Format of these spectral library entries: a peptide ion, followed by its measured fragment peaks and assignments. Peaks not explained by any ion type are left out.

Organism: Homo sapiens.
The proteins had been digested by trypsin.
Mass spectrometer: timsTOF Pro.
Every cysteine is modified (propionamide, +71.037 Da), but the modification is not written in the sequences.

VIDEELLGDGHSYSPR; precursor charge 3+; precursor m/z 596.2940
1088.517 4336 "y10"
975.427 10000 "y9"
957.413 1085 "y9-H2O"
918.419 1689 "y8"
844.411 1471 "y15^2+"
803.382 5869 "y7"
787.861 6748 "y14^2+"
746.356 1451 "y6"
730.339 1625 "y13^2+"
721.340 867 "y13-H2O^2+"
665.832 1895 "y12^2+"
656.816 1041 "y12-H2O^2+"
609.299 7563 "y5"
601.299 1053 "y11^2+"
568.262 815 "b5-H2O"
545.263 2568 "y10^2+ isotope"
544.763 2312 "y10^2+"
522.274 1888 "y4"
488.214 4514 "y9^2+"
487.206 4265 "internal-IDEE"
479.215 1323 "y9-H2O^2+"
374.121 8711 "internal-DEE"
359.206 1265 "y3"
328.193 886 "b3"
272.174 1355 "y2"
Confidence in the match: 0.99

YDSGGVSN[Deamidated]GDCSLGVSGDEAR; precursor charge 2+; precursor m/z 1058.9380
1538.627 831 "y15"
1336.579 541 "y13"
1327.528 491 "b13"
1214.403 573 "b12"
1165.529 623 "y11 isotope"
1164.534 516 "y11"
1050.438 3744 "parent-NH3^2+"
1049.933 1478 "parent-H2O^2+"
990.475 1498 "y10"
977.410 497 "y20^2+"
953.348 1674 "b10"
903.455 950 "y9"
790.365 5173 "y8"
781.302 698 "b8"
733.346 887 "y7"
666.276 560 "b7"
634.282 10000 "y6"
579.240 4803 "b6"
551.244 616 "a6"
547.241 1573 "y5"
480.172 1327 "b5"
Confidence in the match: 0.98

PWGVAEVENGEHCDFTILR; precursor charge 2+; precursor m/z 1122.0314
1151.509 1791 "b11-NH3"
1114.021 10000 "parent-NH3^2+ isotope"
1113.525 5551 "parent-NH3^2+"
1075.537 1869 "y8"
866.900 2538 "y14^2+"
739.381 3345 "b7"
649.405 8483 "y5"
640.314 1516 "b6"
631.297 1260 "y10^2+"
511.272 2401 "b5"
440.230 2697 "b4"
341.167 2578 "b3"
284.140 1653 "b2"
256.146 1260 "a2"
Confidence in the match: 0.99